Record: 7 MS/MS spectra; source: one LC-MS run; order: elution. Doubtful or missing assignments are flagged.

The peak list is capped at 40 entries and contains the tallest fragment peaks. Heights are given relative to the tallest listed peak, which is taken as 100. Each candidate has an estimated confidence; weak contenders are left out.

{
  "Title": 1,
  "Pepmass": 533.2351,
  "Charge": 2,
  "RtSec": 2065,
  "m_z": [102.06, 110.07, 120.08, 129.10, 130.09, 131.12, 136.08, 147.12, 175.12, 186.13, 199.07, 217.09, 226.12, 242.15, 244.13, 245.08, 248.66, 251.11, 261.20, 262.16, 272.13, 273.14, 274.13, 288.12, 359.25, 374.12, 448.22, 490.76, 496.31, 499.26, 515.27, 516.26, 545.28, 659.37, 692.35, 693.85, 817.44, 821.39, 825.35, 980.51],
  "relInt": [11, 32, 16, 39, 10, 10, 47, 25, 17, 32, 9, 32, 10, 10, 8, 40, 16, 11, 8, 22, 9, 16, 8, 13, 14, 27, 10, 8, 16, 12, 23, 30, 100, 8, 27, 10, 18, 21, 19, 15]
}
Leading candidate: N(deam)EEFPGESR
Assignment confidence: 0.98
Also possible: none found
Elemental formula: C44H64N12O19 | Monoisotopic mass: 1064.4411 Da | Precursor error: +13.7 ppm
Annotated peaks:
102.06 → immonium E
120.08 → immonium F
175.12 → y1
217.09 → a2
245.08 → b2
262.16 → y2
273.14 → y5(2+)
374.12 → b3
448.22 → y4
545.28 → y5
692.35 → y6
821.39 → y7

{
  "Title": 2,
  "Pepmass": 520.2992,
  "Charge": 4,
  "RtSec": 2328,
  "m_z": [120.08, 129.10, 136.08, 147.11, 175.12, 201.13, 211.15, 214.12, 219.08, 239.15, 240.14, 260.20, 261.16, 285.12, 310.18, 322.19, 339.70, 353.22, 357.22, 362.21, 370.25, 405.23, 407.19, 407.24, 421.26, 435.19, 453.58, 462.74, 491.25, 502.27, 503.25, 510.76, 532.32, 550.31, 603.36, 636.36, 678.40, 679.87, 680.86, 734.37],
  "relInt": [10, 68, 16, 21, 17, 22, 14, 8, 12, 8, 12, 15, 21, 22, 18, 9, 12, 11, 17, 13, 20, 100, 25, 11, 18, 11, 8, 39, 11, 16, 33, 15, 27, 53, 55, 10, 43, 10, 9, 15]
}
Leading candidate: QKIPTVIHEQNSVAGLTNK with an M+1 precursor
Assignment confidence: 0.90
Also possible: none found
Elemental formula: C90H153N27O29 | Monoisotopic mass: 2076.1328 Da
Annotated peaks:
120.08 → b2-H2O(2+)
129.10 → y1-H2O
147.11 → y1
239.15 → b2-H2O
240.14 → b2-NH3
261.16 → y2
353.22 → b3-NH3
362.21 → y3
370.25 → b3
532.32 → y5
603.36 → y6
679.87 → b12-NH3(2+)

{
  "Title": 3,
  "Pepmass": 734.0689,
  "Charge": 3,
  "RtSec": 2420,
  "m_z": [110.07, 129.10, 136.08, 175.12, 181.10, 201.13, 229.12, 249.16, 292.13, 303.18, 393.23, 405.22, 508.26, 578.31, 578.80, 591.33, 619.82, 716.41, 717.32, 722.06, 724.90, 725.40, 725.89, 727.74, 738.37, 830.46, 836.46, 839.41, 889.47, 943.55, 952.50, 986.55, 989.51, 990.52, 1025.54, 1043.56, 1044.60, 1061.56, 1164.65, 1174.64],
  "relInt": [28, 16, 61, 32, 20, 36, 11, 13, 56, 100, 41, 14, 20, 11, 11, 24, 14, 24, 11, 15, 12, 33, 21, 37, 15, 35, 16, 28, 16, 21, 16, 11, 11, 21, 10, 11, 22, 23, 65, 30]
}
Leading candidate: EVNGKVEYVHTINGSGLAVGR with an M+1 precursor
Assignment confidence: 0.85
Also possible: none found
Elemental formula: C95H155N29O31 | Monoisotopic mass: 2198.1444 Da
Annotated peaks:
110.07 → immonium H
136.08 → immonium Y
175.12 → y1
201.13 → a2
229.12 → b2
578.31 → b10(2+)
578.80 → b10(2+) isotope
591.33 → y12(2+)
619.82 → b11-H2O(2+)
716.41 → y8
727.74 → precursor-H2O(3+)
830.46 → y9
836.46 → y16(2+)
943.55 → y10
1044.60 → y11

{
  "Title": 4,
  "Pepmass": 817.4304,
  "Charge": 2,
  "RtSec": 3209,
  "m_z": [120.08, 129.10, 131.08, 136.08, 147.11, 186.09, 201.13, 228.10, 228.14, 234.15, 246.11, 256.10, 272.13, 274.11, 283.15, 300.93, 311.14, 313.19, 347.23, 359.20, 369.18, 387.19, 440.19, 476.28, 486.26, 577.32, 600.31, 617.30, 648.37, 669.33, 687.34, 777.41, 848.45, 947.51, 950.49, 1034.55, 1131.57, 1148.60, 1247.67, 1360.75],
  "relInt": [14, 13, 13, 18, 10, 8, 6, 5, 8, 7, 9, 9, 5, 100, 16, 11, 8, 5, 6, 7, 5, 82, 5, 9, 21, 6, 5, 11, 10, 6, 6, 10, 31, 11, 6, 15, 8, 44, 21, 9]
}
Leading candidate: (cam)-TDLVNSVAEATELSK
Assignment confidence: 0.65
Also possible: TD(cam)LVNSVAEATELSK (0.05)
Annotated peaks under the best match:
129.10 → y1-H2O
131.08 → a1
147.11 → y1
201.13 → int LS
234.15 → y2
246.11 → a2
256.10 → b2-H2O
272.13 → int AEA
274.11 → b2
347.23 → y3
359.20 → a3
369.18 → b3-H2O
387.19 → b3
476.28 → y4
486.26 → b4
577.32 → y5
600.31 → b5
648.37 → y6
669.33 → b6-H2O
687.34 → b6
777.41 → y7
848.45 → y8
947.51 → y9
1034.55 → y10
1131.57 → y11-NH3
1148.60 → y11
1247.67 → y12
1360.75 → y13

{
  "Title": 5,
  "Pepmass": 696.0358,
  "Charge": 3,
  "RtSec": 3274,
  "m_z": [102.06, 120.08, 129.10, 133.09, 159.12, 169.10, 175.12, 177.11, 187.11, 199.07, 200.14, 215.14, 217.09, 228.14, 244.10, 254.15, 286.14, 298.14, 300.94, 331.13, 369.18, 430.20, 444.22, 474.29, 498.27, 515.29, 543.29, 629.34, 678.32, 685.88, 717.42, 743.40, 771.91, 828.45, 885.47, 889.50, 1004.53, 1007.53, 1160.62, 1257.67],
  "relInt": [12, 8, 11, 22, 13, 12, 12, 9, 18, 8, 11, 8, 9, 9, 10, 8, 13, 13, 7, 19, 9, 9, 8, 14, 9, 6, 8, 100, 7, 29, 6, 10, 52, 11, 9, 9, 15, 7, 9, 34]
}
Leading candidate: VSENLGDLPGVDTAKDWIR with an M+1 precursor
Assignment confidence: 0.99
Also possible: none found
Elemental formula: C91H145N25O31 | Monoisotopic mass: 2084.0538 Da
Annotated peaks:
102.06 → immonium E
159.12 → a2
169.10 → b2-H2O
175.12 → y1
187.11 → b2
199.07 → int SE-H2O
200.14 → int AK
217.09 → int SE
228.14 → int NL
244.10 → int EN
254.15 → int PGV
286.14 → int LGD
298.14 → b3-H2O
331.13 → int SEN
369.18 → int PGVD
430.20 → b4
444.22 → int SENL
474.29 → y3
515.29 → a5
543.29 → b5
629.34 → y11(2+)
685.88 → y12(2+)
717.42 → y5
743.40 → y13(2+)
771.91 → y14(2+)
828.45 → y15(2+)
885.47 → y16(2+)
889.50 → y7
1004.53 → y8
1160.62 → y10
1257.67 → y11

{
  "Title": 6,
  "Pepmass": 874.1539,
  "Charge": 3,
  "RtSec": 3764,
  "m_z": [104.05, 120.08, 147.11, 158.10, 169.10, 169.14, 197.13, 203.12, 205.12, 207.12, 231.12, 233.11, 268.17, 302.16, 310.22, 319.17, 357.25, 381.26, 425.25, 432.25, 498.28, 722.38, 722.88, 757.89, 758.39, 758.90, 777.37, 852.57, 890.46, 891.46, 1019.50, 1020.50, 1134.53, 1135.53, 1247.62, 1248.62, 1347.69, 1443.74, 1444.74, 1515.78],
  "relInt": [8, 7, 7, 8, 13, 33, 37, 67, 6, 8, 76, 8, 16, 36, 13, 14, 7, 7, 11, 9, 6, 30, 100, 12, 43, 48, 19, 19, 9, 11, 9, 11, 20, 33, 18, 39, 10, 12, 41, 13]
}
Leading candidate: unknown

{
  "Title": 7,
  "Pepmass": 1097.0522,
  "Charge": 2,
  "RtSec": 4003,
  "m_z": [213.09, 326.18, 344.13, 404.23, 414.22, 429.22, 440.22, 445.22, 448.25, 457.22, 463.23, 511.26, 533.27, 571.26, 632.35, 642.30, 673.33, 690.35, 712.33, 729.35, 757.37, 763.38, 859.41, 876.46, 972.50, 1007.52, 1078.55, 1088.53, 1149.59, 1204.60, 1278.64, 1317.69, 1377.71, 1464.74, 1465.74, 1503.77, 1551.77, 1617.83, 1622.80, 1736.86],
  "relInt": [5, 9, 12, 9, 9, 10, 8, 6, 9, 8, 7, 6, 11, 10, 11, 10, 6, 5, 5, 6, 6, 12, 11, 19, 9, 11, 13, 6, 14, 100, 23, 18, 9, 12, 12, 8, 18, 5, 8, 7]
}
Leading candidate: IFDSLNWIPNMETAIEATK
Assignment confidence: 0.90
Also possible: none found
Elemental formula: C99H153N23O31S | Monoisotopic mass: 2192.0824 Da | Precursor error: +3.4 ppm
Annotated peaks:
414.22 → int LNW
445.22 → b4-H2O
448.25 → y4
463.23 → b4
673.33 → b6-NH3
690.35 → b6
859.41 → b7-NH3
972.50 → b8-NH3
1204.60 → y11
1317.69 → y12
1503.77 → y13
1617.83 → y14

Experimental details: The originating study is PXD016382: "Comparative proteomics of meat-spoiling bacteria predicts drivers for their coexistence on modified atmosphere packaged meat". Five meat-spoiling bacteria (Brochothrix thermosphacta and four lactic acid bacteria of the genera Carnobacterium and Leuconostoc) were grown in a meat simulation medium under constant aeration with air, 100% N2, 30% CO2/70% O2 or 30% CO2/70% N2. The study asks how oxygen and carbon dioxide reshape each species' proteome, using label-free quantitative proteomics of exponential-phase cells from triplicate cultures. Experimental condition: material: bacterial cells; medium: meat simulation medium; time: exponential growth phase. Digestion protease: trypsin. Mass spectrometer: Q Exactive HF-X. Fragmentation method: HCD.